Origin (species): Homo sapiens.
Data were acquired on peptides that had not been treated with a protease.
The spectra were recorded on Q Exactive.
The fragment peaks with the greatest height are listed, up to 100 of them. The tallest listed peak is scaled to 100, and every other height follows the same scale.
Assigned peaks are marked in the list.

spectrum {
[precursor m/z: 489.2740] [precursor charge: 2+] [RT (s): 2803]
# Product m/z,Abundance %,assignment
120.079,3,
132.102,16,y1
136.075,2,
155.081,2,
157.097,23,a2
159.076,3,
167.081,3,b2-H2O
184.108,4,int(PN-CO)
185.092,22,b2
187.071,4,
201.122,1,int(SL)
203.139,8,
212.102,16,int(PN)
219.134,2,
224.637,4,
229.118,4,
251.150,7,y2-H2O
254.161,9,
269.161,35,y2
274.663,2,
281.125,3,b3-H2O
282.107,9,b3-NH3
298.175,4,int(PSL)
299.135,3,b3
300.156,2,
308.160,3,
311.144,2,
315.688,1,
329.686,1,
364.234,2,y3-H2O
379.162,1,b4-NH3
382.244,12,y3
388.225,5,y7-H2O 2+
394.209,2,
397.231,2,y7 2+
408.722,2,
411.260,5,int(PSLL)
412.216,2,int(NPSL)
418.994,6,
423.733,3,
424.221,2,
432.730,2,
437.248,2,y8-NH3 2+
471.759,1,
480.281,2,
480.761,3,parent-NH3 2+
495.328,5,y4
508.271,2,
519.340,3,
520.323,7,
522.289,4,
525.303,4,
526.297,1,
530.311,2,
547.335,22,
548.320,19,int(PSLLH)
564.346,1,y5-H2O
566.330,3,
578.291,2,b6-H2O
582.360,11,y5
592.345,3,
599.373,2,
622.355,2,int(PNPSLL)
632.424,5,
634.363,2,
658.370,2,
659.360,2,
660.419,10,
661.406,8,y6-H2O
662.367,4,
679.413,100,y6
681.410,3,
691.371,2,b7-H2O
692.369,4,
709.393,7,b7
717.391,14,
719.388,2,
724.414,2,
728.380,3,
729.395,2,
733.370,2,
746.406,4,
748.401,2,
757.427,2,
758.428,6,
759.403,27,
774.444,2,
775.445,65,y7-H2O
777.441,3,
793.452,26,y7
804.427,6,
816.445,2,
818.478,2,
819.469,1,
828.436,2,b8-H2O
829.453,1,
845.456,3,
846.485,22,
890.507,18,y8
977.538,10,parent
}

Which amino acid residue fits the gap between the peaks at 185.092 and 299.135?
The interval measures 114.043 and matches asparagine (N), residue mass 114.043.

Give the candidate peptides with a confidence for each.
SPNPSLLHL (99%)

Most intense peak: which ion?
Ion y6 is the peak at m/z 679.413: the last 6 residues (PSLLHL), charge 1+.

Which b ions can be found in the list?
b2, b3 and b7.